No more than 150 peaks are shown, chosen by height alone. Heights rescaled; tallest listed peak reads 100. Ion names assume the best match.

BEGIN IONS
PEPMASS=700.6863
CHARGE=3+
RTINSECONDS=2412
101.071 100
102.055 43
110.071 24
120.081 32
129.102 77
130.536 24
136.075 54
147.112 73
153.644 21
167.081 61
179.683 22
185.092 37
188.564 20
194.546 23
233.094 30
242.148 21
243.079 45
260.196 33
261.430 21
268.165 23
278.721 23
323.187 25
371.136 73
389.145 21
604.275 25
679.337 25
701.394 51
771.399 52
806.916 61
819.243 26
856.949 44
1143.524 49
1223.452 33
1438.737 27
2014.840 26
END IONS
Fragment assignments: y1 147.112 | y2 260.196 | y9 1143.524 | y11++ 679.337 | y13++ 771.399 | y14++ 806.916 | b3 389.145 | y1-H2O 129.102 | b2-H2O 243.079 | b3-H2O 371.136 | a1 102.055 | a2 233.094 | int(VAA) 242.148 | imm Q 101.071 | imm H 110.071
Proposed peptides:
#1 EMQVAALTIC[Carbamidomethyl]HQDLETLK: 0.90
Modified residues: carbamidomethylation on C10; Monoisotopic mass: 2099.0391 Da; Mass error: -1.0 ppm; Intensity explained: 54%; Bond coverage: 7 of 17; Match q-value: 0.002; From protein: tRNA (32-2'-O)-methyltransferase regulator THADA (THADA, Q6YHU6); Taxon: Homo sapiens; Observed mass: 2099.037 Da; Residues whose order the peaks leave open: E1-Q3, A6-L7, T8-I9, C10-T16

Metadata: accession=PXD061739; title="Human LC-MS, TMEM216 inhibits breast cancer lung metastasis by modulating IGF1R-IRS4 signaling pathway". Sample origin: Homo sapiens. Sample conditions: strain: 293FT; material: cells; genotype: Flag-TMEM216 expression; treatment: Flag pull-down, bait TMEM216; extract: anti-Flag affinity eluate, SDS-PAGE gel band. The peptides come from proteins digested with trypsin. Setup: Q Exactive, HCD.